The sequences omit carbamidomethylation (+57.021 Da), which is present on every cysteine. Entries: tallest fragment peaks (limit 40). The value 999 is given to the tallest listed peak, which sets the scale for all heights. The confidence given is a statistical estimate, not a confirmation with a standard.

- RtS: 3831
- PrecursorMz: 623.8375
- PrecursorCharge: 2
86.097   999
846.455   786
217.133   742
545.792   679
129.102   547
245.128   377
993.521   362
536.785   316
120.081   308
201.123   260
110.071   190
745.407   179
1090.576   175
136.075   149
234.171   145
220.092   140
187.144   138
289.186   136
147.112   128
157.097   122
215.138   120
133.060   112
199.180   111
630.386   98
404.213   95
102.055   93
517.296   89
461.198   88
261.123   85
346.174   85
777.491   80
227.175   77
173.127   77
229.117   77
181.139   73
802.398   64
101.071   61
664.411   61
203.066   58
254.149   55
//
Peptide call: GVPFTDLLDAAK [99%]
Modifications: none; Formula: C57H91N13O18; Explained intensity: 81%; Source protein: AMP deaminase 2 (AMPD2, Q01433); Position in protein: 177-188; Species: Homo sapiens; Measured neutral mass: 1245.660 Da; Order not shown by the fragments: G1-V2
Marked peaks: 86.097 is immonium L/I; 846.455 is y8; 217.133 is int PF-CO; 545.792 is y10++; 129.102 is a2; 245.128 is int PF; 993.521 is y9; 536.785 is y10-H2O++; 120.081 is immonium F; 201.123 is y2-NH3; 745.407 is y7; 1090.576 is y10; 289.186 is y3; 147.112 is y1; 157.097 is b2; 199.180 is int LL-CO; 630.386 is y6; 404.213 is y4; 517.296 is y5; 461.198 is int PFTD; 346.174 is int PFT; 227.175 is int LL; 229.117 is int DL; 254.149 is b3

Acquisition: Species sampled: Homo sapiens. The spectra were recorded with HCD fragmentation.